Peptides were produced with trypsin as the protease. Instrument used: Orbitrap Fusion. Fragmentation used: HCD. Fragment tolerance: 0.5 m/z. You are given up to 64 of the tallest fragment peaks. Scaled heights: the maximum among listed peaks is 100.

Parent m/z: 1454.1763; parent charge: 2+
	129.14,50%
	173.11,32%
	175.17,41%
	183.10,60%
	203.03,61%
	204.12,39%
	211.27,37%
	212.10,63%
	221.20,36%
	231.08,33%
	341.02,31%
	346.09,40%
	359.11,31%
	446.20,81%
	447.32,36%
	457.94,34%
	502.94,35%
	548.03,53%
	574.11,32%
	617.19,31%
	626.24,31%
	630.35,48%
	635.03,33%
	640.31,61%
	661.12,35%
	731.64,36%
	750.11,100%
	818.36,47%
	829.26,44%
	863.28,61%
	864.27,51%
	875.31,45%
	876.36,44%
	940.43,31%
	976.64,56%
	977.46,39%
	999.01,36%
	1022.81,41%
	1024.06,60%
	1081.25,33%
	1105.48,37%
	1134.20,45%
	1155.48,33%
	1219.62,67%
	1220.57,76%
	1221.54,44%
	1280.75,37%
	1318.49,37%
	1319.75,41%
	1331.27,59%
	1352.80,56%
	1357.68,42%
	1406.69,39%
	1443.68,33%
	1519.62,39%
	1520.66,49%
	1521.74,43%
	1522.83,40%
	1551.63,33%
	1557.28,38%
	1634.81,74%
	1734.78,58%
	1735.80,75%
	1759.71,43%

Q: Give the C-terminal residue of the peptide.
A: Arginine (R).

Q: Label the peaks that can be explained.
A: 750.11 (b7) | 446.20 (y4) | 1735.80 (y17 13C) | 1219.62 (y12) | 863.28 (b8) | 203.03 (b2) | 1734.78 (y17) | 1520.66 (y15) | 630.35 (y6) | 818.36 (y8) | 875.31 (y9) | 1521.74 (y15 13C) | 175.17 (y1) | 1318.49 (y13) | 1105.48 (y11) | 635.03 (b6) | 359.11 (y3)

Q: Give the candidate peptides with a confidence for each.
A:
#1 SDSDDDDLPNVTLDSVNETGSTALSIAR, 99%